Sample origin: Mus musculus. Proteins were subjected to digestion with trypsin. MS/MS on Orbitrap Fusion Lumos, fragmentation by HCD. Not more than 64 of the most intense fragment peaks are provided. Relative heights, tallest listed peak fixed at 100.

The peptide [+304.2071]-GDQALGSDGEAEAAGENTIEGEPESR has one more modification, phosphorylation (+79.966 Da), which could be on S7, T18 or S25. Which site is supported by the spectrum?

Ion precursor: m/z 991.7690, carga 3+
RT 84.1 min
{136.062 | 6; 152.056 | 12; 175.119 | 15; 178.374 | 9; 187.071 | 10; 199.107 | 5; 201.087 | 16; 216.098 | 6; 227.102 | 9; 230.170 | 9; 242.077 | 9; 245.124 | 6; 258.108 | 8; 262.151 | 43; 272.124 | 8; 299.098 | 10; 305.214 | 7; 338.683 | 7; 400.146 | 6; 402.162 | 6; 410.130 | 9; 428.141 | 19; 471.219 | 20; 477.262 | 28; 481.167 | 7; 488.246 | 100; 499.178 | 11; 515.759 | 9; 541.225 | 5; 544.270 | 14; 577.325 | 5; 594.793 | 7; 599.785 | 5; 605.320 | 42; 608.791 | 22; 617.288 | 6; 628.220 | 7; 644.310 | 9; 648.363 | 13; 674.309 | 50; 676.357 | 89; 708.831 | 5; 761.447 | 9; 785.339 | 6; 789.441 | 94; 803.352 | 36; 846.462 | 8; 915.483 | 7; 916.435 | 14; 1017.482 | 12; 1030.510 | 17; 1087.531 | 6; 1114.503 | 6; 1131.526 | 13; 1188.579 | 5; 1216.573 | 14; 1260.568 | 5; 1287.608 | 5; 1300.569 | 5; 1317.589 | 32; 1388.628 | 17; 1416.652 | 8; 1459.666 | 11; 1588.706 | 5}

There is a fit between y10 at 1131.526, y12 at 1317.589 and y13 at 1388.628 and S7, and none between y10 at 1131.526, y12 at 1317.589 and y13 at 1388.628 and T18. S7 accounts for y2 at 262.151, y4 at 488.246 and y6 at 674.309, which S25 cannot do. The site is S7: [+304.2071]-GDQALGS[+79.9663]DGEAEAAGENTIEGEPESR.

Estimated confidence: 0.99
Peak labels: 175.119 (y1), 187.071 (GE internal), 199.107 (EP-28 internal), 201.087 (EA internal), 216.098 (NT internal), 227.102 (EP internal), 245.124 (y2-17), 258.108 (GEA internal), 262.151 (y2), 272.124 (AEA internal), 305.214 (whole tag), 402.162 (GENT internal), 471.219 (y4-17), 477.262 (b2), 488.246 (y4), 577.325 (a3), 605.320 (b3), 617.288 (y5), 648.363 (a4), 674.309 (y6), 676.357 (b4), 761.447 (a5), 785.339 (y7-18), 789.441 (b5), 803.352 (y7), 846.462 (b6), 915.483 (b7-98), 916.435 (y8), 1017.482 (y9), 1030.510 (b8-98), 1087.531 (b9-98), 1114.503 (y10-17), 1131.526 (y10), 1216.573 (b10-98), 1260.568 (y11), 1287.608 (b11-98), 1300.569 (y12-17), 1317.589 (y12), 1388.628 (y13), 1416.652 (b12-98), 1459.666 (y14), 1588.706 (y15)